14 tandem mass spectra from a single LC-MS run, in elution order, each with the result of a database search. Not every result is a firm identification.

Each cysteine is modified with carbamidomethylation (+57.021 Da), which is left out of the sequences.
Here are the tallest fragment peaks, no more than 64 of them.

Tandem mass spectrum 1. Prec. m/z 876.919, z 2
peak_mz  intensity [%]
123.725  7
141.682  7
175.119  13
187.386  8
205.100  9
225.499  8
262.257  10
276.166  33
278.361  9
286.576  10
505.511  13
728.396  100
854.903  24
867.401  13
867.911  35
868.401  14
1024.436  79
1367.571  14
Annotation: y1 +R = 175.119 | y2 +T = 276.166 | y9 = 1024.436 | b6 = 728.396 | parent-H2O++ = 867.401 | parent-NH3++ = 867.911
Best candidate: TRELIDSPTCSSETR isolated at M+1 0.60

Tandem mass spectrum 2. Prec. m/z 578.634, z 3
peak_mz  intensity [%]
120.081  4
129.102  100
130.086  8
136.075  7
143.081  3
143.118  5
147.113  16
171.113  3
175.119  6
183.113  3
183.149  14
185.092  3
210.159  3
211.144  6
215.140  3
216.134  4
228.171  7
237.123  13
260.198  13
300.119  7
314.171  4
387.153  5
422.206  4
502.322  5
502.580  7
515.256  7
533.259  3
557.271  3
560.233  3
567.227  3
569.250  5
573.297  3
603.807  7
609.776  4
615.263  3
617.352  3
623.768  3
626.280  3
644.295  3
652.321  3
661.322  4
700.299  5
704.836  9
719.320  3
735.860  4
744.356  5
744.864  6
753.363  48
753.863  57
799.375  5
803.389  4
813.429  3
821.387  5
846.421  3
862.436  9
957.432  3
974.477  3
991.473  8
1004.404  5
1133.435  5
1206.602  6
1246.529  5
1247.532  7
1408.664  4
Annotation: y1 +K = 147.113 | y2 +I = 260.198 | y4 +EI = 502.322 | y5 +D = 617.352 | y7 +NM = 862.436 | y8 +E = 991.473 | y10 +SK = 1206.602 | y10++ = 603.807 | y11++ +D = 661.322 | y12 +S = 1408.664 | y12++ = 704.836 | y13++ +P = 753.363 | y13+++ = 502.580 | b2 +KV = 228.171 | y1-H2O = 129.102 | y1-NH3 = 130.086 | y11-H2O++ = 652.321 | y13-H2O++ = 744.356 | b2-H2O = 210.159 | b2-NH3 = 211.144 | internal-PSD = 300.119 | internal-PSDS = 387.153 | y13-H2O++ isotope = 744.864 | y13++ isotope = 753.863
Best candidate: KVPSDSKENMDEIIK isolated at M+1 0.99

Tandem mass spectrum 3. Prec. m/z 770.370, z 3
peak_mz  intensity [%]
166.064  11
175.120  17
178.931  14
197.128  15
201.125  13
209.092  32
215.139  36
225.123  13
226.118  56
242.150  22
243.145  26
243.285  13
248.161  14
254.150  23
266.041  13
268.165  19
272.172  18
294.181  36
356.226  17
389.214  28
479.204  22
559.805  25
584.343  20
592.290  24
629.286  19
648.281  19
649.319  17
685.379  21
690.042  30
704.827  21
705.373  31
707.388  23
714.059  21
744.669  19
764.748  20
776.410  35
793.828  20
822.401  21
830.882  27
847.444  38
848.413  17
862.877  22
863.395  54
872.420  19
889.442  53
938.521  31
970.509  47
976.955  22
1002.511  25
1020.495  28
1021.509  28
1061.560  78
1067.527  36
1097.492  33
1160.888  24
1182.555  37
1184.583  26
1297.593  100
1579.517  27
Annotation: y2 +FK = 294.181 | y11 = 1097.492 | y16++ = 862.877 | y18++ +DI = 976.955 | b2 +NK = 243.145 | b3 +I = 356.226 | b5 +DI = 584.343 | y16-CH4SO++ = 830.882 | b2-NH3 = 226.118
Best candidate: NKIDIPFVM(ox)HGGSGVSDEDFK isolated at M+1 0.45

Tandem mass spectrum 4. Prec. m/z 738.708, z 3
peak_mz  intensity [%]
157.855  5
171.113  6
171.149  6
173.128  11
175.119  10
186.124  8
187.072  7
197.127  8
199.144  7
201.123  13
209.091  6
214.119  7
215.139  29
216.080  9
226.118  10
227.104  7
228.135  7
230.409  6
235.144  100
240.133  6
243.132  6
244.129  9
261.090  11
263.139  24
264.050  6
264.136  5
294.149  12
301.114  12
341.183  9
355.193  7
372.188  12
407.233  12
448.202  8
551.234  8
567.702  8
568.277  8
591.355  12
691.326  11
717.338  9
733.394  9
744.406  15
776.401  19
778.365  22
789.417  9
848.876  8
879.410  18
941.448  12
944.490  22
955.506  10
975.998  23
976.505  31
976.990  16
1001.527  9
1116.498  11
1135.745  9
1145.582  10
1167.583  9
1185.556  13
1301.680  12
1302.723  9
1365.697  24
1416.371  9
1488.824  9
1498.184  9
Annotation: y2 +M(ox)K = 294.149 | y3 +L = 407.233 | y5 +AL = 591.355 | y12 = 1365.697 | y14++ +SV = 776.401 | y18++ = 975.998 | b2 +YV = 263.139 | y7-H2O = 789.417 | y14-CH4SO++ = 744.406 | a2 = 235.144 | internal-GEN = 301.114 | y18++ isotope = 976.505
Best candidate: YVGENVSVSLDDKTDALLM(ox)K isolated at M+1 0.90

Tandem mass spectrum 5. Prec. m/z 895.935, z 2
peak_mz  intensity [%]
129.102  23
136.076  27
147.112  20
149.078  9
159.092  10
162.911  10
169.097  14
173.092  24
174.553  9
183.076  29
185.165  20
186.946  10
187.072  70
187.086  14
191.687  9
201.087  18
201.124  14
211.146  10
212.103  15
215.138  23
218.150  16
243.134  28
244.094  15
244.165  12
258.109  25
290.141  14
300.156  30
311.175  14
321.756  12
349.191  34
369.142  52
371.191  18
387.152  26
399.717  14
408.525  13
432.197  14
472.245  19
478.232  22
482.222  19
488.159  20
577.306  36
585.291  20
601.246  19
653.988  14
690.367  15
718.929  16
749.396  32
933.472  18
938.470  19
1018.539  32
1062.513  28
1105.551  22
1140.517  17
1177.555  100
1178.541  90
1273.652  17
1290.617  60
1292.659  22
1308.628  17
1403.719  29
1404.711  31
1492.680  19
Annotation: y1 +K = 147.112 | y2 +A = 218.150 | y3 +M = 349.191 | y4 +E = 478.232 | y5 +V = 577.306 | y8 +NEI = 933.472 | y9 +E = 1062.513 | y10 +D = 1177.555 | y11 +I = 1290.617 | y12 +L = 1403.719 | b2 +EA = 201.087 | b3 +G = 258.109 | b4 +E = 387.152 | y1-H2O = 129.102 | y2-NH3 = 201.124 | b2-H2O = 183.076 | b4-H2O = 369.142 | b5-H2O = 482.222 | a2 = 173.092 | internal-GEL = 300.156 | internal-AGEL = 371.191 | y12 isotope = 1404.711
Best candidate: EAGELIDENEIVEMAK isolated at M+1 0.99

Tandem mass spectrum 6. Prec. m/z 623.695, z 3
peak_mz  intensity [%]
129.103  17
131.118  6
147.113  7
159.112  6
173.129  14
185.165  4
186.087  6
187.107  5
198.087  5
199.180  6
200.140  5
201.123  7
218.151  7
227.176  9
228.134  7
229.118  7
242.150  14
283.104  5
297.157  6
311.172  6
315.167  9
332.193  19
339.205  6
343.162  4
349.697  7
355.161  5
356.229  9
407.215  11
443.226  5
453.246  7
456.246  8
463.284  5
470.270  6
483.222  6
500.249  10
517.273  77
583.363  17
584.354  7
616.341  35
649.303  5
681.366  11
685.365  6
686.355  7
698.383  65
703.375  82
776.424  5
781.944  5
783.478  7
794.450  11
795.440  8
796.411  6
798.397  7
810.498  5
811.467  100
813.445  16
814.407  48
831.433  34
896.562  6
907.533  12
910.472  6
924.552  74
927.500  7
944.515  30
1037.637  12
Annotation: y1 +K = 147.113 | y2 +A = 218.151 | y3 +N = 332.193 | y5 +GQ = 517.273 | y6 +V = 616.341 | y7 +S = 703.375 | y8 +Q = 831.433 | y9 +L = 944.515 | b3 +KNI = 356.229 | b4 +N = 470.270 | b6 +ID = 698.383 | b6++ = 349.697 | b7 +I = 811.467 | b8 +I = 924.552 | b9 +L = 1037.637 | y1-H2O = 129.103 | y2-H2O = 200.140 | y2-NH3 = 201.123 | y3-NH3 = 315.167 | y4-NH3 = 443.226 | y5-NH3 = 500.249 | y7-H2O = 685.365 | y8-NH3 = 814.407 | y8-H2O++ = 407.215 | b3-NH3 = 339.205 | b4-NH3 = 453.246 | b8-NH3 = 907.533 | a7 = 783.478 | a8 = 896.562 | internal-SV-CO = 159.112 | internal-GQ = 186.087 | internal-SV = 187.107 | internal-II-CO = 199.180 | internal-II = 227.176 | internal-NI = 228.134 | internal-ID = 229.118 | internal-LQ = 242.150 | internal-NID = 343.162 | internal-INID = 456.246
Best candidate: KNINIDIILQSVGQNAK isolated at M+1 0.99

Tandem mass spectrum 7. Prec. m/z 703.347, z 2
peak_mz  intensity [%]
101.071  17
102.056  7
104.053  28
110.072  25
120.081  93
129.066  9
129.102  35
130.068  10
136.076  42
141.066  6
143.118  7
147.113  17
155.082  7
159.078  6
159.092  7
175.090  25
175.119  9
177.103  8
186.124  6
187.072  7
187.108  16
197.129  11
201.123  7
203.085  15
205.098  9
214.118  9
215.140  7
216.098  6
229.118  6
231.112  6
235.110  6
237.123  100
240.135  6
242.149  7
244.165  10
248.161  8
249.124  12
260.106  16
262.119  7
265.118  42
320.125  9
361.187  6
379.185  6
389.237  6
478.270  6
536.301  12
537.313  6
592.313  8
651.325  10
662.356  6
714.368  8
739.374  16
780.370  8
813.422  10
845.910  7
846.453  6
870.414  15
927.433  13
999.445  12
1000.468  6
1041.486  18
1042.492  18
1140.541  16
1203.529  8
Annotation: y1 +K = 147.113 | y3 +LE = 389.237 | y4 +F = 536.301 | y5 +D = 651.325 | y6 +E = 780.370 | y7 +F = 927.433 | y8 +N = 1041.486 | y9 +V = 1140.541 | b2 +TY = 265.118 | y1-H2O = 129.102 | a2 = 237.123 | internal-VN-CO = 186.124 | internal-VN = 214.118 | internal-VNF = 361.187 | E immonium = 102.056 | F immonium = 120.081 | Y immonium = 136.076 | y8 isotope = 1042.492
Best candidate: TYVNFEDFLEK isolated at M+1 0.90

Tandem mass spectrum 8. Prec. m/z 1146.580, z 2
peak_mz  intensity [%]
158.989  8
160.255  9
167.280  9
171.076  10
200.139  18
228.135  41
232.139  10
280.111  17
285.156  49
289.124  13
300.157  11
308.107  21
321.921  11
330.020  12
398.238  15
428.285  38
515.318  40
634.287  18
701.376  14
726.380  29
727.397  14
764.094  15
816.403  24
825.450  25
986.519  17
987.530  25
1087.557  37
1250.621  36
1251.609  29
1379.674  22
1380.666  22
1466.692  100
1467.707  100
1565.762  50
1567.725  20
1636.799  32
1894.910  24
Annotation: y4 = 428.285 | y5 +S = 515.318 | y7 +AD = 701.376 | y8 +D = 816.403 | y10 +GL = 986.519 | y11 +T = 1087.557 | y12 +Y = 1250.621 | y13 +E = 1379.674 | y14 +S = 1466.692 | y15 +V = 1565.762 | y16 +A = 1636.799 | b2 +NI = 228.135 | b3 +G = 285.156 | b4 +I = 398.238 | b7 +EQA = 726.380 | b8 +V = 825.450 | a2 = 200.139 | internal-GIE = 300.157 | y10 isotope = 987.530 | y13 isotope = 1380.666 | y14 isotope = 1467.707
Best candidate: NIGIEQAVSEYTGLDADSPIAK isolated at M+1 0.99

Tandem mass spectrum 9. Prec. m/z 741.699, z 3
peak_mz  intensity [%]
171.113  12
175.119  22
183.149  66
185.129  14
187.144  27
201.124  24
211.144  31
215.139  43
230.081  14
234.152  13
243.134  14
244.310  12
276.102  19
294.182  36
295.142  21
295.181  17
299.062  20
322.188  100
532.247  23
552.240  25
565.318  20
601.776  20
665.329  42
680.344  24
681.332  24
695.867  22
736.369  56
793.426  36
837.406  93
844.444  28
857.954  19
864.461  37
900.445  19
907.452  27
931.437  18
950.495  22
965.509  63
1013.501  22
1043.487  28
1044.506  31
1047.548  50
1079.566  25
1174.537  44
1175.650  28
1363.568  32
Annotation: y1 +R = 175.119 | y2 +F = 322.188 | y4 +DD = 552.240 | y5 +I = 665.329 | y6 +A = 736.369 | y7 +T = 837.406 | y8 +L = 950.495 | y9 +P = 1047.548 | b8 = 1043.487 | b9 +M = 1174.537 | b7-CH4SO = 864.461
Best candidate: KLTYM(ox)QFDMPLTAIDDFR isolated at M+2 0.98

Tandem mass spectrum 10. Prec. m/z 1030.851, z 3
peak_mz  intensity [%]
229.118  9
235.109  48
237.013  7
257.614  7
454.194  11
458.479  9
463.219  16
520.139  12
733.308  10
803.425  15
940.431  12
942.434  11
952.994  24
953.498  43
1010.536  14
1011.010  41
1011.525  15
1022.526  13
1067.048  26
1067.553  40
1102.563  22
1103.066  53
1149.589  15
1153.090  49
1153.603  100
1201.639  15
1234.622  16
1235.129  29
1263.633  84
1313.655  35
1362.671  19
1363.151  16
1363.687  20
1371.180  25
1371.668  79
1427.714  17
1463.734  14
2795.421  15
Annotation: y17++ = 952.994 | y19++ +ID = 1067.048 | y20++ +A = 1102.563 | y21++ +T = 1153.090 | y22++ +Y = 1234.622 | y24++ +TG = 1313.655 | y25++ +D = 1371.180 | y26++ +L = 1427.714 | b2 +YA = 235.109 | b4 +LD = 463.219 | y17++ isotope = 953.498 | y19++ isotope = 1067.553 | y20++ isotope = 1103.066 | y22++ isotope = 1235.129
Best candidate: YALDTGYTAIDTAQVYLNEEAVGEGIRR isolated at M+2 0.90

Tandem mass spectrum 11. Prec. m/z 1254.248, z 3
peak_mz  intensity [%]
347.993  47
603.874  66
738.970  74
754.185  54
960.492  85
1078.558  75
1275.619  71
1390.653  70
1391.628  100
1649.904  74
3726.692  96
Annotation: y8 = 960.492 | y10 +WE = 1275.619 | y11 +D = 1390.653
Best candidate: SFVSTALTGVNTPAQADENCSAFDWELTEEEIAR isolated at M+2 0.55

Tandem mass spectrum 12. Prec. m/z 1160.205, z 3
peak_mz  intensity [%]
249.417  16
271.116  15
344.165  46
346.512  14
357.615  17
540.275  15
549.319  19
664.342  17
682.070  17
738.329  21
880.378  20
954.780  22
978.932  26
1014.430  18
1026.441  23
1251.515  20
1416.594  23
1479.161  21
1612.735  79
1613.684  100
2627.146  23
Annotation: y4 = 549.319 | y5 +D = 664.342 | y8 +SCD = 1026.441 | y11 +NEF = 1416.594 | y13 +PV = 1612.735 | y14++ +M(ox) = 880.378 | internal-PVM(ox) = 344.165
Best candidate: DVGDQVEFGGLLGYAPVM(ox)PVNEFSCDDFINR isolated at M+2 0.55

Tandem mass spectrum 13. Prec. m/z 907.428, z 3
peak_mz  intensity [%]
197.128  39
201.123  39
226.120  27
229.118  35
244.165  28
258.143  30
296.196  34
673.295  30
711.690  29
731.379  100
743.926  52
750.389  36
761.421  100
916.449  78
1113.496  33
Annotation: y2 +PK = 244.165 | y7 = 731.379 | y9 +GQ = 916.449 | b3 +GLS = 258.143 | y13-NH3++ = 673.295
Best candidate: GLSYPDSVVEYFEGM(ox)IGQPEGGFPK isolated at M+1 0.55

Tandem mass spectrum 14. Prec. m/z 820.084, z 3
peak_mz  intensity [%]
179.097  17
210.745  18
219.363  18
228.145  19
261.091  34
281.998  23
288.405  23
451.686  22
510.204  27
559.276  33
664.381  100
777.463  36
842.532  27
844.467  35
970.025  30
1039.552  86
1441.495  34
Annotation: y6 = 664.381 | y7 +I = 777.463 | y9 +DF = 1039.552 | b5 = 559.276
Best candidate: DKSDIEFGLENGIDFIAASFIR isolated at M+1 0.55 or DKSDIEFGLEN(deam)GIDFIAASFIR 0.05

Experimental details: The study covers Anaerostipes caccae and Pseudoramibacter alactolyticus. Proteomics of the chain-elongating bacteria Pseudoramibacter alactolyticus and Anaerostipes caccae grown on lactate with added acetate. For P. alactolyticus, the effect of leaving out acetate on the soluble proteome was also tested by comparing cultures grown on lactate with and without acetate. Sample details: material: cells; time: mid-exponential phase. Proteolysis: trypsin. Acquisition details: instrument Q Exactive, fragmentation HCD.